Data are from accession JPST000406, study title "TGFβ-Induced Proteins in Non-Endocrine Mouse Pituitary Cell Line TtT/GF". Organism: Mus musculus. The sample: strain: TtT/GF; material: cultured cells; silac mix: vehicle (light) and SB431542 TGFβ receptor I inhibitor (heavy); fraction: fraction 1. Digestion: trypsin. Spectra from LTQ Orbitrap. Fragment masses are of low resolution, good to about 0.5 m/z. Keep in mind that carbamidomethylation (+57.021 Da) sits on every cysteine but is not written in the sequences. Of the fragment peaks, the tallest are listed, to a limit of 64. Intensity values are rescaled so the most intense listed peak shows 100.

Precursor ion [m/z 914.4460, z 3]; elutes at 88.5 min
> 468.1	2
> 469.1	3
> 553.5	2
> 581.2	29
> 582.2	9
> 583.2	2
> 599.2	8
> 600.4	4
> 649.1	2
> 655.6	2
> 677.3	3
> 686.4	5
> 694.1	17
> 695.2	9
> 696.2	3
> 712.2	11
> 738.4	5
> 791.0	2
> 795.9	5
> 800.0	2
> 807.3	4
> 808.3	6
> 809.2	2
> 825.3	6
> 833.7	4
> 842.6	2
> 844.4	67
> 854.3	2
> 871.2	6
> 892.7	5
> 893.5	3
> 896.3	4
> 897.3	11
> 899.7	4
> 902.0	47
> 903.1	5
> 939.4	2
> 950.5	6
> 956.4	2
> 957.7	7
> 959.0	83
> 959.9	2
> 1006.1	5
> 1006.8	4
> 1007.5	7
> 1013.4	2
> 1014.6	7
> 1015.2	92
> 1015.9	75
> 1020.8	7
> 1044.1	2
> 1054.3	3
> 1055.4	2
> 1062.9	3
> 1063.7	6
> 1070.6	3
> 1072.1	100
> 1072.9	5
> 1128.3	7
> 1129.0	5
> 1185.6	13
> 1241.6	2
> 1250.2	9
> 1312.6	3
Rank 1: EIENLILNDPDFQHEDYNFLTR[+6.0201] [99%]
Modified residues: a heavy SILAC label on R22; Elemental formula: C116[13C]6H179N31O41; Intensity explained: 69%; Backbone bonds with an ion: 9 of 21; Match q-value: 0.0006; Measured neutral mass: 2740.316 Da
Ions assigned:
- y11^2+, 738.4
- y12^2+, 795.9
- y13^2+, 844.4
- y14^2+, 902.0
- y15^2+, 959.0
- y16^2+, 1015.2
- y17^2+, 1072.1
- y19^2+, 1185.6
- y20^2+, 1250.2
- b5, 599.2
- b6, 712.2
- b7, 825.3
- b8, 939.4
- b9, 1054.3
- b4-NH3, 469.1
- b5-H2O, 581.2
- b6-H2O, 694.1
- b7-NH3, 808.3
- b5-H2O M+1, 582.2
- b5 M+1, 600.4
- b6-H2O M+1, 695.2
- b7-NH3 M+1, 809.2
- b9 M+1, 1055.4